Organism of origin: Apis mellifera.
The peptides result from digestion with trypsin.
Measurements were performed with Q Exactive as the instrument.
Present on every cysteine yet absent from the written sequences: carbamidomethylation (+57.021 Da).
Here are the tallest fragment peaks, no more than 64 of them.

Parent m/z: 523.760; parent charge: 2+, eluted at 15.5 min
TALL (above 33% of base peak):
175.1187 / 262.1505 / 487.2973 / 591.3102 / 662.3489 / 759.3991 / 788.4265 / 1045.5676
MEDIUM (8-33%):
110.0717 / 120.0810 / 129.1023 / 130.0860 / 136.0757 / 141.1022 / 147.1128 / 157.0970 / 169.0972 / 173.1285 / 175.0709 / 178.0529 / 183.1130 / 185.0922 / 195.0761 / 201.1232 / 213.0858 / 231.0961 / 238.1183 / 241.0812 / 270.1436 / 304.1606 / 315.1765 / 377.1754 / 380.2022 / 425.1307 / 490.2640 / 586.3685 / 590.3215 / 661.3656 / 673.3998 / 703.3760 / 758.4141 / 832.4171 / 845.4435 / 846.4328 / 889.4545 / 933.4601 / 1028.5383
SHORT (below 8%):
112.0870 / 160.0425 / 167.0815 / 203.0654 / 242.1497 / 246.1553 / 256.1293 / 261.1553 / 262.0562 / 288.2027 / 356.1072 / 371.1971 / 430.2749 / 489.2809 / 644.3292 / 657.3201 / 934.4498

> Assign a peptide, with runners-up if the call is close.
EEDSVGALAR, confident, 99%

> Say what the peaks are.
y1 at 175.1187 | y2 at 246.1553 | y4 at 430.2749 | y5 at 487.2973 | y6 at 586.3685 | y7 at 673.3998 | y8 at 788.4265 | b2-H2O at 241.0812 | b3-H2O at 356.1072 | a2 at 231.0961 | internal GAL at 242.1497 | imm. R-NH3 at 112.0870

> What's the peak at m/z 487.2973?
The annotation at m/z 487.2973 is y5, which stands for the last 5 residues (GALAR), charge 1+.

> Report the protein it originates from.
phenylalanine 4-monooxygenase (LOC408622, A0A7M7R7N6), residues 52 to 61.

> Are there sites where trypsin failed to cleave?
Zero missed sites.

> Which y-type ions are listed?
y1, y2, y4, y5, y6, y7 and y8.